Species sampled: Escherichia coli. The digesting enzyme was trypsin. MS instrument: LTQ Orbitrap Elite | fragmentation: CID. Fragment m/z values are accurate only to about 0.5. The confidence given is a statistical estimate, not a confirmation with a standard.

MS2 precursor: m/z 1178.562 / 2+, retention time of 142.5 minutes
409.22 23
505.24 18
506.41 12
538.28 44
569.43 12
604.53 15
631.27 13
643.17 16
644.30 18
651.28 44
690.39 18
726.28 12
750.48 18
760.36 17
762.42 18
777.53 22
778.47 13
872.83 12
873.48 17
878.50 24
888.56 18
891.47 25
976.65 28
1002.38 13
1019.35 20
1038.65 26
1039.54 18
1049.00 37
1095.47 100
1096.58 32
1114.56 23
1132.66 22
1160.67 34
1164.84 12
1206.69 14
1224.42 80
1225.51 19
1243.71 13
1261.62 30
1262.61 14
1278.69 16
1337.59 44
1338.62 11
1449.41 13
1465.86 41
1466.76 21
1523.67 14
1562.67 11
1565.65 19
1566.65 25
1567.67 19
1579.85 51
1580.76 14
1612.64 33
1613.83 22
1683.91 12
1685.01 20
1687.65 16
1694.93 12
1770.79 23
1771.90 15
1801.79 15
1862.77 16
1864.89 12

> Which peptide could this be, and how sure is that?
{"EMPDLSAFQLEGC[Carbamidomethyl]QVLEYAR": 0.99}

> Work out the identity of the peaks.
409.22 → y3+
538.28 → y4+
651.28 → y5+
750.48 → y6+
878.50 → y7+
1038.65 → y8+
1095.47 → y9+
1224.42 → y10+
1337.59 → y11+
1465.86 → y12+
1612.64 → y13+
1683.91 → y14+
1770.79 → y15+
1049.00 → y18++
891.47 → b8+
1019.35 → b9+
1132.66 → b10+
1261.62 → b11+
726.28 → b7-H2O+
873.48 → b8-H2O+
1002.38 → b9-NH3+
1114.56 → b10-H2O+
1243.71 → b11-H2O+
1687.65 → b15-H2O+
1801.79 → b16-NH3+
1039.54 → y8+ M+1
1096.58 → y9+ M+1
1225.51 → y10+ M+1
1262.61 → b11+ M+1
1338.62 → y11+ M+1
1466.76 → y12+ M+1
1613.83 → y13+ M+1
1771.90 → y15+ M+1

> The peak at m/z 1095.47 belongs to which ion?
The identity of the m/z 1095.47 peak is y9+: the last 9 residues (GCQVLEYAR), charge 1+.

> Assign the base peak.
The signal at m/z 1095.47 is annotated y9+: the last 9 residues (GCQVLEYAR), charge 1+.